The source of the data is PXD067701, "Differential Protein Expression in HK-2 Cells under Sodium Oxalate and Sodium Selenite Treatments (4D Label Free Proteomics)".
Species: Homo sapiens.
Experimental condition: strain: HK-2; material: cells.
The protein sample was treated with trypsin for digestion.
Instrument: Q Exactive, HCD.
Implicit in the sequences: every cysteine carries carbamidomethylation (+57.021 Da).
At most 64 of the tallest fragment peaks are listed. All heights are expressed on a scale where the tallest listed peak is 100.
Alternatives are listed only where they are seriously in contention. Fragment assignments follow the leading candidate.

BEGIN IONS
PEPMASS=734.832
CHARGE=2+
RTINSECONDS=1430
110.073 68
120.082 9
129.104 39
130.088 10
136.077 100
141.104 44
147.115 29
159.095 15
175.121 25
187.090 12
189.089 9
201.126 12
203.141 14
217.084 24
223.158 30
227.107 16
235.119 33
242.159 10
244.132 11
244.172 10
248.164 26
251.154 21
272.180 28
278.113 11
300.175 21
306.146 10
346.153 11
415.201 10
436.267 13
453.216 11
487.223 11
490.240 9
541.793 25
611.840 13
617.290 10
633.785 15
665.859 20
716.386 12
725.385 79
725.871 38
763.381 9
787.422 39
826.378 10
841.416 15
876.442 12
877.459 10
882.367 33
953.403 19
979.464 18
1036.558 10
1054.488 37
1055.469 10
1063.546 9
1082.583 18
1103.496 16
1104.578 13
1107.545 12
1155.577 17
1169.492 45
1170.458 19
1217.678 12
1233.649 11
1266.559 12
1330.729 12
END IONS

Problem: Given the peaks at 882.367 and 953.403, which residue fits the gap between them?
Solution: Subtraction gives 71.036, which matches the residue mass of alanine (A) (71.037).

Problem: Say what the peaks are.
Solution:
175.121,y1
453.216,y3
882.367,y7
953.403,y8
1169.492,y10
300.175,b2
415.201,b3
272.180,a2
136.077,imm(Y)
159.095,imm(W)

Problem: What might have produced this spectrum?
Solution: LWDTAGQEDYDR (confident)

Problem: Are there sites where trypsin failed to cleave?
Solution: Zero missed sites.

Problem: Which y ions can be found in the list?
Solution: y1, y3, y7, y8 and y10.

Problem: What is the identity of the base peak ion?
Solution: m/z 136.077 is labelled imm(Y), which refers to the immonium ion of tyrosine.